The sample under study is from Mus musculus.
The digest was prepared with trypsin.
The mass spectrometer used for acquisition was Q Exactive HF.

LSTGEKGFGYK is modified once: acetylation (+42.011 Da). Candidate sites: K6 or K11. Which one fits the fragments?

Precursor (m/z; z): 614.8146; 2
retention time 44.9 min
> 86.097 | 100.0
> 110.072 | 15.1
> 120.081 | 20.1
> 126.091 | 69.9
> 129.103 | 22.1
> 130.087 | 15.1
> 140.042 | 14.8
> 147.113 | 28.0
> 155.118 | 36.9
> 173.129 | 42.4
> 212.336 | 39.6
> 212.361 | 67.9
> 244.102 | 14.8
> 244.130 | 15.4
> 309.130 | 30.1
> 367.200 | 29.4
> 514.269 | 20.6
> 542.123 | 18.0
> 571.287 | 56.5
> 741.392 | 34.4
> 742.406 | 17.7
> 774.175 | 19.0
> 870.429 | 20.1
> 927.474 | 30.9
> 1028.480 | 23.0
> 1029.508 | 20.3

The observation of y1 at 147.113, y3 at 367.200 and y5 at 571.287 is consistent with K6 and inconsistent with K11. Assigned site K6: LSTGEK(ac)GFGYK.

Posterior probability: 99%
Assigned peaks: 86.097 imm(L/I) | 120.081 imm(F) | 126.091 imm(K(ac)-NH3) | 129.103 y1-H2O | 130.087 y1-NH3 | 147.113 y1 | 173.129 a2 | 367.200 y3 | 514.269 y4 | 571.287 y5 | 741.392 y6 | 870.429 y7 | 927.474 y8